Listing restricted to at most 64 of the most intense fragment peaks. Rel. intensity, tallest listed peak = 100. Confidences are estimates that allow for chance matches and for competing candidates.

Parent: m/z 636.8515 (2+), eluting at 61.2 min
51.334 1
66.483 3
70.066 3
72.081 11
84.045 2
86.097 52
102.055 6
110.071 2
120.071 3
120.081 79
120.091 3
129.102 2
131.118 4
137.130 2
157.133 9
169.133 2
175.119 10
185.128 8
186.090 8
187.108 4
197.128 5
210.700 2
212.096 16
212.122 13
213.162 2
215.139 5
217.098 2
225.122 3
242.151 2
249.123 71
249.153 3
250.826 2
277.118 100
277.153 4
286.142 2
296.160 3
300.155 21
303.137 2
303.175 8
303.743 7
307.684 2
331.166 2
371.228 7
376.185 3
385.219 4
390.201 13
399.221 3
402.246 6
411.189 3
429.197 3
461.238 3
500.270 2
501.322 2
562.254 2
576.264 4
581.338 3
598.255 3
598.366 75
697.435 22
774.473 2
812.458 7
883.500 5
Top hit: FELADVPVVGAR [very high]
Mods: none
Formula: C58H93N15O17
Matched intensity: 81%
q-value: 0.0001
Source protein: DNA topoisomerase 4 subunit A (parC, A0ABN9YJ13)
Residues: 668-679
Taxon: Fructobacillus tropaeoli
Precursor neutral mass: 1271.688 Da
Fragment ions:
m/z 70.066: immonium P
m/z 72.081: immonium V
m/z 84.045: immonium E-H2O
m/z 86.097: immonium L/I
m/z 102.055: immonium E
m/z 120.081: immonium F
m/z 157.133: int LA-CO
m/z 169.133: int VP-CO
m/z 175.119: y1
m/z 185.128: int LA
m/z 197.128: int VP
m/z 249.123: a2
m/z 277.118: b2
m/z 286.142: int ADV
m/z 300.155: int LAD
m/z 303.175: y3
m/z 385.219: y4-NH3
m/z 390.201: b3
m/z 399.221: int LADV
m/z 402.246: y4
m/z 429.197: int ELAD
m/z 461.238: b4
m/z 576.264: b5
m/z 581.338: y6-NH3
m/z 598.366: y6
m/z 697.435: y7
m/z 812.458: y8
m/z 883.500: y9

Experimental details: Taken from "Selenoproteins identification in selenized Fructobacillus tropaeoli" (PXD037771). The sample was obtained from Fructobacillus tropaeoli. The sample: strain: CRL 2034; material: cell-free extract; medium: MRSf; time: 24 h growth; extract: size-exclusion chromatography selenium peak fraction, trypsin digest. The digest was prepared with trypsin. MS/MS on Q Exactive HF, fragmentation by HCD.